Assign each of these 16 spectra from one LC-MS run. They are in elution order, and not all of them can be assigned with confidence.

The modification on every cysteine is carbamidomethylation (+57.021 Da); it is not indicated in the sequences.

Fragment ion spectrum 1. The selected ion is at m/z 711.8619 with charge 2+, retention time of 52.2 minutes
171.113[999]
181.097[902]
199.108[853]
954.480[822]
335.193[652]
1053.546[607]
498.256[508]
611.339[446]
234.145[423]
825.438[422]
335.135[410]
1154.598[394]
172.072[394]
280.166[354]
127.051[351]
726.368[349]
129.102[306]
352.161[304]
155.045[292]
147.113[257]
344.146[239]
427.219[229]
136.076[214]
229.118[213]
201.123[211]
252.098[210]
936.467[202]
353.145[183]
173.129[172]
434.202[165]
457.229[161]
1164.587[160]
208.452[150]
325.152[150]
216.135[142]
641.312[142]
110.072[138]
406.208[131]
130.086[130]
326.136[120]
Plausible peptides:
  GNPTVEVDLYTSK (0.99)
Mass error: +3.8 ppm | Matched intensity: 85% | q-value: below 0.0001
Annotation: 171.113: internal-PT-28; 181.097: internal-PT-18; 199.108: internal-PT; 954.480: y8; 335.193: y3; 1053.546: y9; 498.256: y4; 611.339: y5; 234.145: y2; 825.438: y7; 1154.598: y10; 172.072: b2; 726.368: y6; 129.102: y1-18; 352.161: b4-18; 155.045: b2-17; 147.113: y1; 344.146: internal-EVD; 427.219: internal-PTVE; 136.076: imm. Y; 229.118: internal-VE; 201.123: internal-TV; 252.098: b3-17; 936.467: y8-18; 353.145: b4-17; 173.129: internal-TV-28; 457.229: internal-EVDL; 216.135: y2-18; 641.312: internal-PTVEVD; 130.086: y1-17; 326.136: internal-EVD-18

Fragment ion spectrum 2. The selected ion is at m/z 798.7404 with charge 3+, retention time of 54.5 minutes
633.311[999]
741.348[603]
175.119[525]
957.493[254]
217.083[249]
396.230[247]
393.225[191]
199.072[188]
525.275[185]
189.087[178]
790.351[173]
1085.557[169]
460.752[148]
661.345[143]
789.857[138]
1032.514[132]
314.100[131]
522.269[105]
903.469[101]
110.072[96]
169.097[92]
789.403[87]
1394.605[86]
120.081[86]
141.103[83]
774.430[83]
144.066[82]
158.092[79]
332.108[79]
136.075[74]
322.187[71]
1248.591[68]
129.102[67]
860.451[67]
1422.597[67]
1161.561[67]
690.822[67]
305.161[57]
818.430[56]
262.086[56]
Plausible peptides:
  GPSSIHTVAVM[Oxidation]NVGAPAAGMNAAVR (0.90)
Mass error: +2.1 ppm | Matched intensity: 23% | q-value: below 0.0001
Annotation: 175.119: y1; 957.493: y10; 1085.557: y12; 661.345: y6; 522.269: internal-PSSIH; 110.072: imm. H; 789.403: y8; 158.092: y1-17

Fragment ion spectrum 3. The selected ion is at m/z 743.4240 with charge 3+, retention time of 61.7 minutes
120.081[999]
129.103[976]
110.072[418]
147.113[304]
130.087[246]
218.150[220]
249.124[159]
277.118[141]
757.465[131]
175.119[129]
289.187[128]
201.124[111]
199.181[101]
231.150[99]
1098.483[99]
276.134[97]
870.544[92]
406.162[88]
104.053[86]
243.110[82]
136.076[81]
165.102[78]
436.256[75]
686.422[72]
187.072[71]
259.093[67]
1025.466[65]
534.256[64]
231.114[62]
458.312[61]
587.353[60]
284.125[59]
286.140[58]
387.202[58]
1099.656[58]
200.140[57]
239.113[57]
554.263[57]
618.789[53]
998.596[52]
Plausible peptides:
  LLTHHKDHFTQLAVEAVLR (0.90)
Mass error: +12.4 ppm | Matched intensity: 36% | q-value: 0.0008
Annotation: 120.081: imm. F; 110.072: imm. H; 757.465: y7; 175.119: y1; 199.181: a2; 870.544: y8; 686.422: y6; 458.312: y4; 587.353: y5; 1099.656: y10; 998.596: y9

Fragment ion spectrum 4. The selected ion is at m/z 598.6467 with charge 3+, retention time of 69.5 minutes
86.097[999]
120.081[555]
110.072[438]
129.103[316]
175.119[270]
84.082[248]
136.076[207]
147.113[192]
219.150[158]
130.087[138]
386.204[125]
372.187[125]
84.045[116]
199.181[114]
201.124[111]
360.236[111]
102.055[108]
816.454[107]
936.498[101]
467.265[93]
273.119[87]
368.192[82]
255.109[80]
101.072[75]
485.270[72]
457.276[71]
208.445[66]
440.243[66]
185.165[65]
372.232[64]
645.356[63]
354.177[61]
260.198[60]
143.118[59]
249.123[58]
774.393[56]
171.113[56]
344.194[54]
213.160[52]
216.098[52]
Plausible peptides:
  VFEEFVQGDAEVLRR (0.90)
Mass error: +4.2 ppm | Matched intensity: 42% | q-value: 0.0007
Annotation: 86.097: imm. L/I; 120.081: imm. F; 175.119: y1; 219.150: a2; 84.045: imm. E-18; 102.055: imm. E; 101.072: imm. Q; 372.232: y6(2+); 645.356: y11(2+); 774.393: y13(2+)

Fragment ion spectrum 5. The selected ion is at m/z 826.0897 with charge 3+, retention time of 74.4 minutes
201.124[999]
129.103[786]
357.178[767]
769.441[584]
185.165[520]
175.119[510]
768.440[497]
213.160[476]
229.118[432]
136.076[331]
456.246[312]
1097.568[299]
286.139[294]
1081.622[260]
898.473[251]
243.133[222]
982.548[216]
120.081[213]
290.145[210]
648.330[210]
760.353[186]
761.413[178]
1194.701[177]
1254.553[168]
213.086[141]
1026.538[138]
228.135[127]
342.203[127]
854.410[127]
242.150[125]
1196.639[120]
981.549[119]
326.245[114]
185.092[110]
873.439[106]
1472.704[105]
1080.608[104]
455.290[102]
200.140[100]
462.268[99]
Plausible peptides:
  VLKEDALPDLKTEYEVDLDDR (0.90)
Mass error: +3.7 ppm | Matched intensity: 27% | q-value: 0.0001
Annotation: 769.441: b7; 185.165: a2; 175.119: y1; 213.160: b2; 136.076: imm. Y; 290.145: y2; 1254.553: y10; 854.410: y14(2+)

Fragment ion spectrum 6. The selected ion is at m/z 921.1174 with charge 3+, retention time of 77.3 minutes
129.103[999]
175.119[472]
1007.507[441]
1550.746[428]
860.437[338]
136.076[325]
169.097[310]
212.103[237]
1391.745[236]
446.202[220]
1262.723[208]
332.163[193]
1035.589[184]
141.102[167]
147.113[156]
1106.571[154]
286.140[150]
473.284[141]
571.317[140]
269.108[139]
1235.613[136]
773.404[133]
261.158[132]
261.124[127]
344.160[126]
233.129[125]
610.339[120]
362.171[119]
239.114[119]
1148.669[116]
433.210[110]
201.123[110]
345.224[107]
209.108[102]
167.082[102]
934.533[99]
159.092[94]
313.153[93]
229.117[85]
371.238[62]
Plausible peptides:
  FKPAYNPYTEPSMEVFSYHQGLR (0.90)
Mass error: +10.8 ppm | Matched intensity: 44% | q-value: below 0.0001
Annotation: 175.119: y1; 1007.507: y8; 1550.746: y13; 860.437: y7; 136.076: imm. Y; 446.202: internal-PAYN; 332.163: internal-PAY; 1106.571: y9; 473.284: y4; 1235.613: y10; 773.404: y6; 344.160: internal-PYT-18; 610.339: y5; 362.171: internal-PYT; 345.224: y3

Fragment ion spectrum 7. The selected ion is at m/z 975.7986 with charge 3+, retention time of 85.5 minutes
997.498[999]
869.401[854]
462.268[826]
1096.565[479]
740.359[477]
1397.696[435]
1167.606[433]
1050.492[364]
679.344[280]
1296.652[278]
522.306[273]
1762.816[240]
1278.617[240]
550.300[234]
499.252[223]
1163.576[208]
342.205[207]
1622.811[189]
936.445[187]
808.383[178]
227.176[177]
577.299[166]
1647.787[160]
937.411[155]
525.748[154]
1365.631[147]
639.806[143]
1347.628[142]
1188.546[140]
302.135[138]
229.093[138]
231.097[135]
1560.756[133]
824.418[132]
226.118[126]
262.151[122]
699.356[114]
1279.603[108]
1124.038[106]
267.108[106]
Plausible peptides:
  LLDAHEEQNIDSYTEAVKEYDSISR (0.99)
Mass error: +2.2 ppm | Matched intensity: 89% | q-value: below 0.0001
Annotation: 997.498: y8; 869.401: y7; 462.268: y4; 1096.565: y9; 740.359: y6; 1397.696: y12; 1167.606: y10; 1050.492: b9; 679.344: b6; 1296.652: y11; 522.306: a5; 1762.816: y15; 550.300: b5; 499.252: y8(2+); 1163.576: b10; 342.205: b3; 936.445: b8; 808.383: b7; 227.176: b2; 577.299: y5; 1647.787: y14; 525.748: b9(2+); 1365.631: b12; 639.806: b11(2+); 1347.628: b12-18; 1188.546: y20(2+); 302.135: internal-TEA; 231.097: internal-TE; 1560.756: y13; 262.151: y2; 699.356: y12(2+); 1124.038: y19(2+); 267.108: internal-HE

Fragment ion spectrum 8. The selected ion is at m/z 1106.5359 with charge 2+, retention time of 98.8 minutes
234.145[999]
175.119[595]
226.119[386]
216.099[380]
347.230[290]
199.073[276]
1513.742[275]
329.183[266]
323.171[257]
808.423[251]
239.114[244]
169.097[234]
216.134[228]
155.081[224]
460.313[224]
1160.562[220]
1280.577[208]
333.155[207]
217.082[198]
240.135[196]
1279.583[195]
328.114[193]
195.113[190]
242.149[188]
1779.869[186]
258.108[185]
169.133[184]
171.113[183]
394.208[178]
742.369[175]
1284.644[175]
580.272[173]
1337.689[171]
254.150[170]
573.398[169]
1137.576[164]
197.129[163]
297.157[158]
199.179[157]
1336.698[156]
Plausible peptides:
  LSQEQIDNFTLDINTAYAR (0.90)
Mass error: -10.6 ppm | Matched intensity: 18% | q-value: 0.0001
Annotation: 175.119: y1; 1513.742: y13; 329.183: b3; 808.423: y7; 1284.644: y11; 1137.576: y10

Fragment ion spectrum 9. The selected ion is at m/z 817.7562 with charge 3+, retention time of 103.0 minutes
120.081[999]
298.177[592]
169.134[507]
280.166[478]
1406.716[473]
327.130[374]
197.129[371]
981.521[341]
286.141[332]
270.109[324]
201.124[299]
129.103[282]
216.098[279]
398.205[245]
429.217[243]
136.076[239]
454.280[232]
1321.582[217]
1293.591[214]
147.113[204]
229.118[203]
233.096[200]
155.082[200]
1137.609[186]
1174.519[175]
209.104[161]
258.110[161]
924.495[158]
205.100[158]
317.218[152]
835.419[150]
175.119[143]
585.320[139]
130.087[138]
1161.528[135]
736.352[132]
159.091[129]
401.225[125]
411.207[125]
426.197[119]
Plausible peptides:
  VEGAFPVTMLPGDGVGPELMHAVK (0.90)
Mass error: +5.3 ppm | Matched intensity: 62% | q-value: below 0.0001
Annotation: 120.081: imm. F; 298.177: internal-PVT; 280.166: internal-PVT-18; 1406.716: y14; 327.130: internal-PGDG; 981.521: y9; 286.141: b3; 270.109: internal-PGD; 201.124: a2; 129.103: y1-18; 429.217: internal-PVTM; 454.280: y4; 147.113: y1; 229.118: b2; 1137.609: y11; 258.110: internal-EGA; 924.495: y8; 317.218: y3; 585.320: y5; 130.087: y1-17; 426.197: internal-PGDGV

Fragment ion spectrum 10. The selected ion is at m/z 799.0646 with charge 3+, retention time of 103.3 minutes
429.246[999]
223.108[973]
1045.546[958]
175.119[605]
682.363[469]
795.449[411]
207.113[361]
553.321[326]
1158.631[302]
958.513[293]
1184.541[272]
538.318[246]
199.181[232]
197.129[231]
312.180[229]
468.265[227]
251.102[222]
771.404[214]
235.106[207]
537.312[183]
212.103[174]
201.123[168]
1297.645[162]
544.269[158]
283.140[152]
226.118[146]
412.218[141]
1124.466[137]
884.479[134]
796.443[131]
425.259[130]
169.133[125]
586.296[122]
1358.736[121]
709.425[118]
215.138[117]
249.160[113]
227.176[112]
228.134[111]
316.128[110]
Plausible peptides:
  SYWEDNKNSLISYLEQIHR (0.99)
Mass error: +4.8 ppm | Matched intensity: 54% | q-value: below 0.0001
Annotation: 223.108: a2; 1045.546: y8; 175.119: y1; 682.363: y5; 795.449: y6; 553.321: y4; 1158.631: y9; 958.513: y7; 199.181: internal-LI-28; 312.180: y2; 251.102: b2; 201.123: internal-SL; 1124.466: b9; 425.259: y3; 1358.736: y11; 227.176: internal-LI; 316.128: internal-WE
Likely also present: YALTHPDTVEGLVLINIDPNAK/3 at m/z 798.42, with 235.106: b2; 429.246: y4; 586.296: b5; 771.404: y7; 1297.645: b12

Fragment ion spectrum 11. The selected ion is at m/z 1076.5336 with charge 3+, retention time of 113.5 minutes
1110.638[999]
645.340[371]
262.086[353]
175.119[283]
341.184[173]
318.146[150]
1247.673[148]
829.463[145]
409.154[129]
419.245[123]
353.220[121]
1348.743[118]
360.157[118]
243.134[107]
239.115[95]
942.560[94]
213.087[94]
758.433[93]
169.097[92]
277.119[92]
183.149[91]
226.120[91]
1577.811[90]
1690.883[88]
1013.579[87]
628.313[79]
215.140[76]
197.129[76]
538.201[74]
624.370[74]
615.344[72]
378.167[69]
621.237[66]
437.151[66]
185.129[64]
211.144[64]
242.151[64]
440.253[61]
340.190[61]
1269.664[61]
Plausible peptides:
  TCFETFPDKVAIQLNDTHPALAIPELMR (0.99)
Mass error: -11.3 ppm | Matched intensity: 90% | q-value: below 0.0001
Annotation: 1110.638: y10; 645.340: y5; 262.086: b2; 175.119: y1; 341.184: internal-PDK; 829.463: y7; 409.154: b3; 419.245: y3; 353.220: internal-PALA; 1348.743: y12; 360.157: internal-FPD; 243.134: internal-EL; 239.115: internal-TH; 942.560: y8; 213.087: internal-PD; 758.433: y6; 169.097: internal-PA; 277.119: internal-FE; 183.149: internal-IP-28; 1577.811: y14; 1690.883: y15; 1013.579: y9; 628.313: y5-17; 215.140: internal-EL-28; 538.201: b4; 624.370: internal-PDKVAI; 615.344: y11-18(2+); 378.167: internal-FET; 621.237: b5-18; 437.151: internal-CFE; 185.129: internal-AI; 211.144: internal-IP; 242.151: internal-IQ; 440.253: internal-PDKV; 340.190: internal-IPE

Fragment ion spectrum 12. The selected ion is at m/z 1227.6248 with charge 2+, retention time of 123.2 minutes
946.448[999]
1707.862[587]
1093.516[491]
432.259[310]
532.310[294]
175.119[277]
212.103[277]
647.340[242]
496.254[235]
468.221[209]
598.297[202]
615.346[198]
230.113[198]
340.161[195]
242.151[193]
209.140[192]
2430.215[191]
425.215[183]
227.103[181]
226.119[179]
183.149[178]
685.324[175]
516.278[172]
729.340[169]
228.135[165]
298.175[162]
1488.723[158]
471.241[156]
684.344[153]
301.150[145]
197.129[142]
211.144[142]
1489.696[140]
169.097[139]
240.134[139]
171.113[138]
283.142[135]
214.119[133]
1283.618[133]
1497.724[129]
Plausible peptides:
  GIGMGMTVPISFAVFPSDDGSLQK (0.90)
Mass error: +15.5 ppm | Matched intensity: 40% | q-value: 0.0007
Annotation: 946.448: y9; 1707.862: y16; 1093.516: y10; 532.310: y5; 647.340: y6; 615.346: internal-PISFAV; 729.340: b8-18; 228.135: b3; 298.175: internal-TVP; 171.113: b2; 1497.724: y14

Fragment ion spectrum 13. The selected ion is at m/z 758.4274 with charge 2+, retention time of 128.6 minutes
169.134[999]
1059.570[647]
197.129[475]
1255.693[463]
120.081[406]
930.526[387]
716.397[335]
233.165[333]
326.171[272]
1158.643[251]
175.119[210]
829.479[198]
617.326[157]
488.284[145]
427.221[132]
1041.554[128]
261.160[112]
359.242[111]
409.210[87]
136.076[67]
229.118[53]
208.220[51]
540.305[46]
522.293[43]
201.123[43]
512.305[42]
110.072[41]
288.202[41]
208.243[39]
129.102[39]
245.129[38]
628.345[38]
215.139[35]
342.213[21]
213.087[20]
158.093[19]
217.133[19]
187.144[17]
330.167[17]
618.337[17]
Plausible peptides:
  IFPVETLVEEAIR (0.99)
Mass error: +3.8 ppm | Matched intensity: 93% | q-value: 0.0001
Annotation: 169.134: internal-PV-28; 1059.570: y9; 197.129: internal-PV; 1255.693: y11; 120.081: imm. F; 930.526: y8; 716.397: y6; 233.165: a2; 326.171: internal-PVE; 1158.643: y10; 175.119: y1; 829.479: y7; 617.326: y5; 488.284: y4; 427.221: internal-PVET; 1041.554: y9-18; 261.160: b2; 359.242: y3; 229.118: internal-VE; 540.305: internal-PVETL; 201.123: internal-VE-28; 288.202: y2; 245.129: internal-FP; 628.345: y11(2+); 215.139: internal-TL; 342.213: y3-17; 158.093: y1-17; 217.133: internal-FP-28; 187.144: internal-TL-28; 330.167: internal-VET

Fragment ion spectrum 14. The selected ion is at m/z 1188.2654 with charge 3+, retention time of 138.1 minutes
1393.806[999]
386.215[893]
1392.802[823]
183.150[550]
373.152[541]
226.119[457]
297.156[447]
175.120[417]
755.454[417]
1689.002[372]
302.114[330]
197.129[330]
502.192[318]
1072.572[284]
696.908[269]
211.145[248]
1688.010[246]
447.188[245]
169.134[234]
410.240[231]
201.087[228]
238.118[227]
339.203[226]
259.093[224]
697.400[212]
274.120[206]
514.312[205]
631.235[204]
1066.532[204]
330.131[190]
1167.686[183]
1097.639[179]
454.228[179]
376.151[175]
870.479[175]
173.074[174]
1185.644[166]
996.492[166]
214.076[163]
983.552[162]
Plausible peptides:
  GTPIQDGSSSLGSGEFTGVKELDDISQEIAQLQR (0.60)
Annotation: 175.120: y1; 1072.572: y9; 238.118: b3-18; 1185.644: y10

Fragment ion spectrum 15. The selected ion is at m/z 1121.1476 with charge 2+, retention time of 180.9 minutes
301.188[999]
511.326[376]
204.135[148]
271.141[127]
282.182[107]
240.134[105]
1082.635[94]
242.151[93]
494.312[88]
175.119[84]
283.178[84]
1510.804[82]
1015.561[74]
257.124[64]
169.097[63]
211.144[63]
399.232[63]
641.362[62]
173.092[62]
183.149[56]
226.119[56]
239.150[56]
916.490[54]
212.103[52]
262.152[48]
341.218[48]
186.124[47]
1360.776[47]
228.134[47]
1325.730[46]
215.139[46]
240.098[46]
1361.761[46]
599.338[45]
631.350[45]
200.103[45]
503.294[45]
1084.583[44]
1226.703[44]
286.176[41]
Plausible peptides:
  AAQKLEQFVSILMASIPLPGK (0.90)
Mass error: +9.1 ppm | Matched intensity: 62% | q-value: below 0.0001
Annotation: 301.188: y3; 511.326: y5; 204.135: y2; 271.141: b3; 494.312: b5-18; 283.178: y3-18; 1015.561: b9; 211.144: internal-IP; 399.232: b4; 641.362: b6; 183.149: internal-IP-28; 916.490: b8; 186.124: y2-18; 599.338: b11-18(2+); 200.103: internal-AQ; 1084.583: b10-18

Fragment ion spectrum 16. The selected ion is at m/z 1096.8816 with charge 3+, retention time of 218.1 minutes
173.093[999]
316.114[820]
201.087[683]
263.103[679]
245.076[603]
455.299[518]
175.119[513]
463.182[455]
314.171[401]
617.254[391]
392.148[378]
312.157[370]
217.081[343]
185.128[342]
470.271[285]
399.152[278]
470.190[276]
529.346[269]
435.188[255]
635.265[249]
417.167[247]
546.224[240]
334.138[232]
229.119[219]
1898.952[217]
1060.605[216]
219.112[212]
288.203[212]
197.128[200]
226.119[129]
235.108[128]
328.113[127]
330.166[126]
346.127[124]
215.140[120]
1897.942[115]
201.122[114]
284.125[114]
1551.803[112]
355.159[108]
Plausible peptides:
  TAFDEAIAELDTLSEESYKDSTLVMQLLR (0.90)
Mass error: +3.4 ppm | Matched intensity: 51% | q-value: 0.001
Annotation: 173.093: b2; 316.114: internal-DEA; 175.119: y1; 463.182: internal-AFDE; 314.171: internal-EAI; 617.254: b6-18; 392.148: internal-FDE; 312.157: internal-LDT-18; 529.346: y4; 435.188: b4; 635.265: b6; 546.224: b5-18; 334.138: internal-AFD; 1898.952: y16; 288.203: y2; 328.113: internal-SEE-18; 330.166: internal-LDT; 346.127: internal-SEE

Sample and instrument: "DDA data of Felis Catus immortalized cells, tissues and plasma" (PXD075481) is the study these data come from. Sample: Felis catus. The sample: material: brain tissue; health: healthy. The peptides result from digestion with trypsin. The fragmentation method was HCD, and the measurements were made on Q Exactive HF.